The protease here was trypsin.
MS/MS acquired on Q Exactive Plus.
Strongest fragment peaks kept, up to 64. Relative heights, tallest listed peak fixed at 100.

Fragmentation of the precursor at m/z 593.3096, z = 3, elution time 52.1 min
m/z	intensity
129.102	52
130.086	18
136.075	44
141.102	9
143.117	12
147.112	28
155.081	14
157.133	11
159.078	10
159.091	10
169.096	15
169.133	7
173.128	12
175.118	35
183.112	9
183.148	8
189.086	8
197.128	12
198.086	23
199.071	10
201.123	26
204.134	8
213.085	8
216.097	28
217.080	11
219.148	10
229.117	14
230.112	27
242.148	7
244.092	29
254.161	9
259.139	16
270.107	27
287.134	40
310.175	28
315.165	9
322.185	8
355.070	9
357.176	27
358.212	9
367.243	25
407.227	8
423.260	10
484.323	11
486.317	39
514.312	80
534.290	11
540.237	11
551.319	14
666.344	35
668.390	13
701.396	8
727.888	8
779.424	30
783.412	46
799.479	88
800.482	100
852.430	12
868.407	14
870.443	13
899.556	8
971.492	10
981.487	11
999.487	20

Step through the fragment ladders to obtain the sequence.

Since the precursor at m/z 593.3096 has charge 3+, its neutral mass is 1776.907 Da.

The y ladder begins at 19.018 (water plus a proton) and is read from the C-terminus:
y1 147.112: +128.094 = K
y2 310.175: +163.063 = Y
y3 423.260: +113.085 = L/I
y4 551.319: +128.059 = Q
y5 666.344: +115.025 = D
y6 779.424: +113.080 = L/I
Step from the last y ion to MH+: 998.49 = a gap, not read here

Here is the b series, read from the N-terminus and starting from a proton (1.007):
b2 254.161: +253.154 = perhaps P + R (order unknown)
b3 367.243: +113.082 = L/I
b4 514.312: +147.069 = F
b6 668.390: +154.078 = perhaps G + P (order unknown)
b7 783.412: +115.022 = D
b8 870.443: +87.031 = S
b9 999.487: +129.044 = E

From these steps alone: [253.154 Da]LF[154.078 Da]DSELDQLYK. L is written for L/I.

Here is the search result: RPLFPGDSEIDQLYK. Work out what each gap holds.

The gap of 253.154 is RP, calculated 253.154.
The gap of 154.078 is PG, calculated 154.074.
Its calculated mass is 1776.905 Da, and the precursor gives 1776.907.

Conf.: 99%
Fragment ions: {"y1-H2O+": 129.102, "y1-NH3+": 130.086, "imm. Y": 136.075, "y1+": 147.112, "b3-H2O++": 175.118, "b2+": 254.161, "internal-PGD": 270.107, "y2+": 310.175, "internal-IDQ": 357.176, "internal-PLF": 358.212, "b3+": 367.243, "y3+": 423.260, "a4+": 486.317, "b4+": 514.312, "y4-NH3+": 534.290, "y4+": 551.319, "y5+": 666.344, "b6+": 668.390, "y6+": 779.424, "b7+": 783.412, "b8-H2O+": 852.430, "b8+": 870.443, "a9+": 971.492, "b9+": 999.487}